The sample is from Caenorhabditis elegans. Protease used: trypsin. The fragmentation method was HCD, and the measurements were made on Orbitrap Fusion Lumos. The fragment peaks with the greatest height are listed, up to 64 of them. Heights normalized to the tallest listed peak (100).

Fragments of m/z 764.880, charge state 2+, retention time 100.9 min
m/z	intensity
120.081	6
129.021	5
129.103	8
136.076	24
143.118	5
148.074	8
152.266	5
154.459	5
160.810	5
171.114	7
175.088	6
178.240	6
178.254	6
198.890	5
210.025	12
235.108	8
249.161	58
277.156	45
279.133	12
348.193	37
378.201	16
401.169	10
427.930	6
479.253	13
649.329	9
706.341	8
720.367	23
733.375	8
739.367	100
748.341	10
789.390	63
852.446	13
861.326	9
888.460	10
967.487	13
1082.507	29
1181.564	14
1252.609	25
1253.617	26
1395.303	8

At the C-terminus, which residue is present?
K = lysine.

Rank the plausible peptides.
IYAVDDIPYTSSGK (prob. 0.99)

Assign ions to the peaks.
- y1-H2O, 129.103
- Y immonium, 136.076
- int. AV-CO, 143.118
- int. AV, 171.114
- int. YA, 235.108
- a2, 249.161
- b2, 277.156
- b3, 348.193
- y4, 378.201
- int. AVDD, 401.169
- y5, 479.253
- y7, 739.367
- y8, 852.446
- y9, 967.487
- y10, 1082.507
- y11, 1181.564
- y12, 1252.609
- y12+i, 1253.617

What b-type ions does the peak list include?
b2 and b3.

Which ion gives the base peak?
The ion y7 gives the peak at m/z 739.367; it corresponds to the last 7 residues (PYTSSGK), charge 1+.

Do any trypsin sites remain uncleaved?
Zero.

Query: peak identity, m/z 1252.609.
m/z 1252.609 is y12: the last 12 residues (AVDDIPYTSSGK), charge 1+.